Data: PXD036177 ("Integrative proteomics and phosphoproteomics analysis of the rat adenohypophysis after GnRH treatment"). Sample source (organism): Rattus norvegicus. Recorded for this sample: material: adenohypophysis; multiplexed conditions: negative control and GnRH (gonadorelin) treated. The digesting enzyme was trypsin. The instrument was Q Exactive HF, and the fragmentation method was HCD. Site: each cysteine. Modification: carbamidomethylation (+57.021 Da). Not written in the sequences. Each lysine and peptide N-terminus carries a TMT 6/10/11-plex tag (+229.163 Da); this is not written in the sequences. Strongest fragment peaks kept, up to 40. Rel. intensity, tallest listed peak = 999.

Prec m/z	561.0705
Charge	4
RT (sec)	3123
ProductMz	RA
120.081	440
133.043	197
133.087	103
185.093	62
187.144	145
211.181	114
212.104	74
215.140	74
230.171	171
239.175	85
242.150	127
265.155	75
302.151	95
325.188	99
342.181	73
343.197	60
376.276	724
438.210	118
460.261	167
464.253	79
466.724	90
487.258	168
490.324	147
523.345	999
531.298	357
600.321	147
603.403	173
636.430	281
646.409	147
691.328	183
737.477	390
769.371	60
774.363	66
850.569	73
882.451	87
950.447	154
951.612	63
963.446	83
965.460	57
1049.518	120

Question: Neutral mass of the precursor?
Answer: 2240.253 Da [(m/z − 1.00728) × 4].

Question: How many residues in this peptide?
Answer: A total of 16 residues.

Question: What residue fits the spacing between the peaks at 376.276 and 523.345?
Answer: Here the gap is 147.069, a match for phenylalanine (F) with its residue mass of 147.068.

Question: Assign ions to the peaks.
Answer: 376.276: y1 +K, 523.345: y2 +F, 636.430: y3 +L, 737.477: y4 +T, 850.569: y5 +L, 951.612: y6 +T, 646.409: y9²⁺ +VLQ, 460.261: b2 +ET, 531.298: b3 +A, 691.328: b4 +C, 950.447: b7 +TTG, 1049.518: b8 +V, 774.363: b5-H2O, 187.144: int(TL-CO), 215.140: int(TL), 242.150: int(LQ), 325.188: int(LQT-H2O), 343.197: int(LQT), 120.081: imm F, 133.043: imm C(cam), 230.171: cleaved tag

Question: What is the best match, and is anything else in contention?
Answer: {"ETACTTGVLQTLTLFK": "secure"}

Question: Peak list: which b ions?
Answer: b2, b3, b4, b7 and b8.

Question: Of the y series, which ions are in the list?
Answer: y1, y2, y3, y4, y5, y6 and y9.